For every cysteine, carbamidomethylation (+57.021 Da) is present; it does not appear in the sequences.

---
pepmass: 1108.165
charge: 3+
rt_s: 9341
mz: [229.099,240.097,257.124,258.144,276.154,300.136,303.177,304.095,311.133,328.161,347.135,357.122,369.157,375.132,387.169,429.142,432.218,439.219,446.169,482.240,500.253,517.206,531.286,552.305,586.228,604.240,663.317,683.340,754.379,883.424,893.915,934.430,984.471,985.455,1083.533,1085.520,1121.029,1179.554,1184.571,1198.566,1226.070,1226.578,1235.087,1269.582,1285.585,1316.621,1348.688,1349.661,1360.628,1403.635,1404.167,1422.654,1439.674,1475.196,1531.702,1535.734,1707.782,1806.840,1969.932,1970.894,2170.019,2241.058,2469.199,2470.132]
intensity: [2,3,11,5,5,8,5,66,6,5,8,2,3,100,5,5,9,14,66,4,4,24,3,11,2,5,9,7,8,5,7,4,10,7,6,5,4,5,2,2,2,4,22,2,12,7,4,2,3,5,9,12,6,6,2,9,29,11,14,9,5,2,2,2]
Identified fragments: y2 +EK 276.154; y3 +Y 439.219; y4 +L 552.305; y5 +M 683.340; y6 +A 754.379; y7 +E 883.424; y8 +T 984.471; y9 +V 1083.533; y10 +D 1198.566; y11 +S 1285.585; y12 +H 1422.654; y13 +L 1535.734; y15 +GD 1707.782; y16 +V 1806.840; y17 +Y 1969.932; y17(2+) 985.455; y19 +SL 2170.019; y19(2+) 1085.520; y20 +A 2241.058; y20(2+) 1121.029; y22 +PM 2469.199; y22(2+) 1235.087; y23(2+) +Y 1316.621; y25(2+) +SS 1403.635; b2 +[Acetyl]-M[Oxidation]N 304.095; b3 +A 375.132; b4 +A 446.169; b5 +A 517.206; b6 +S 604.240; y2-18 258.144; y22-18(2+) 1226.070; y22-17(2+) 1226.578; b2-64 240.097; b3-64 311.133; b3-18 357.122; b4-17 429.142; b6-18 586.228; a3 347.135; int. PM 229.099; int. NAA 257.124; int. PMA 300.136; int. NAAA 328.161; int. PMAS 387.169; int. PMASL 500.253; int. PMASLY 663.317
Top hit: [Acetyl]-M[Oxidation]NAAASSYPMASLYVGDLHSDVTEAMLYEK (near certain)
Modified residues: acetylation on the N-terminus and oxidation on M1 | Chemical formula: C144H220N34O50S3 | Calculated monoisotopic mass: 3321.4880 Da | Backbone bonds with an ion: 24 of 29 | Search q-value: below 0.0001 | Organism: Mus musculus

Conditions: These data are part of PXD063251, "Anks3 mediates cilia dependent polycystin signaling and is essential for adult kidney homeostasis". The material is from Mus musculus. The sample: strain: Pkd1 flox/flox; Pax8rtTA; TetOCre; material: primary kidney cell culture; extract: anti-Anks3 immunoprecipitate, 75 kDa gel band. Protease used: trypsin. What were the spectra measured on? Q Exactive Plus.